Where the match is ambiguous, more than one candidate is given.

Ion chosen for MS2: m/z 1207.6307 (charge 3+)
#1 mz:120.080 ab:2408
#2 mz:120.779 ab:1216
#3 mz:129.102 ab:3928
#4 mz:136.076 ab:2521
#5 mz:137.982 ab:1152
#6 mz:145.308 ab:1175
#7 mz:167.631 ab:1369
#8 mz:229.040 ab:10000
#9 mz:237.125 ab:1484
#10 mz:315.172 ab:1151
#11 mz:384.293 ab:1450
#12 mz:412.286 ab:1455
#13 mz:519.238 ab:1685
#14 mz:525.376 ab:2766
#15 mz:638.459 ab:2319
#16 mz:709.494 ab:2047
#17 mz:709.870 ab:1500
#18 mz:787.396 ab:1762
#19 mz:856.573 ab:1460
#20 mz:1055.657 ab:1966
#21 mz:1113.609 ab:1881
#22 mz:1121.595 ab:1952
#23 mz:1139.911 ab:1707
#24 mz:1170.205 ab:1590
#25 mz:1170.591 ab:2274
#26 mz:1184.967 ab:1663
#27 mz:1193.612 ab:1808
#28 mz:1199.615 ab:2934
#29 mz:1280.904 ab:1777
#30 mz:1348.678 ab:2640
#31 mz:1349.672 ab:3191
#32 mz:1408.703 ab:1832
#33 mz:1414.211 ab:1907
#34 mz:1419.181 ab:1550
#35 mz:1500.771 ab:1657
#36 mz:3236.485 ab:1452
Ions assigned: 120.080 (imm F); 136.076 (imm Y); 237.125 (y2+); 384.293 (a4+); 412.286 (b4+); 525.376 (b5+); 638.459 (b6+); 709.494 (b7+); 856.573 (b8+); 1055.657 (b10+); 1500.771 (y13+)
Best candidate: KALVLIAFAQYLQQC(cam)PFEDHVKLVNEVTEFA
Reliability: 90%
Modifications: carbamidomethylation on C15 | Monoisotopic mass: 3619.8749 Da | Mass error: -1.3 ppm | Share of listed intensity explained: 28% | Cleavages seen: 8 of 30 | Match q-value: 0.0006 | Protein: Albumin (ALB, P02768) | Species: Homo sapiens | Measured neutral mass: 3619.870 Da

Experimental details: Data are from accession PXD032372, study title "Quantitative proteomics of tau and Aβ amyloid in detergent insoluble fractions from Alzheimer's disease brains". Taxonomy: Homo sapiens. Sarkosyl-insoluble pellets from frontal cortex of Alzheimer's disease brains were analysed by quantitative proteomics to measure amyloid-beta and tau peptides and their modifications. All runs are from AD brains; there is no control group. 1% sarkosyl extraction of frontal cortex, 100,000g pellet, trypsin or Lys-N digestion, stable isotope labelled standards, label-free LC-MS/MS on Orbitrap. The sample: material: frontal cortex; clinical group: Alzheimer's disease. Digestion was done with Lys-N. MS/MS on Orbitrap Eclipse, fragmentation by HCD.